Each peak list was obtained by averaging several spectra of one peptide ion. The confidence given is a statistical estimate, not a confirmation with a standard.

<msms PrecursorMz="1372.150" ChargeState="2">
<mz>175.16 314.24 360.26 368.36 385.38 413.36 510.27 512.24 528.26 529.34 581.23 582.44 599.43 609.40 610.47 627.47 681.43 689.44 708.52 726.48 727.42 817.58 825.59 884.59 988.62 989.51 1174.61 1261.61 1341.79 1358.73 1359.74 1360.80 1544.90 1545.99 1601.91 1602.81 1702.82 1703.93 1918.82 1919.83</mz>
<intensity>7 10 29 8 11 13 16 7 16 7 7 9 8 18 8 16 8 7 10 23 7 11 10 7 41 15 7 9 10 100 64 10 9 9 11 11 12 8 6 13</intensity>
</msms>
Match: AGAGGVDVVVSETGWPSADGNGATLDNAR - 0.99
Calculated mass: 2742.2845 Da
Intensity explained: 90%
Peak assignments:
y1: 175.16
y3: 360.26
y6: 689.44
y8: 817.58
y10: 988.62
y12: 1174.61
y13: 1261.61
y14: 1358.73
y15: 1544.90
y16: 1601.91
y17: 1702.82
y19: 1918.82
b5: 314.24
b6: 413.36
b7: 528.26
b8: 627.47
b9: 726.48
b10: 825.59
y14-NH3: 1341.79
b7-H2O: 510.27
b8-H2O: 609.40
b9-H2O: 708.52
a6: 385.38
a8: 599.43
a11: 884.59
b7 isotope: 529.34
b8-H2O isotope: 610.47
b9 isotope: 727.42
y10 isotope: 989.51
y14 isotope: 1359.74
y15 isotope: 1545.99
y16 isotope: 1602.81
y17 isotope: 1703.93

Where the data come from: The sample originates from Zea mays. Tandem mass spectra were obtained by HCD. Low-resolution MS/MS; allow 0.5 m/z on fragment masses.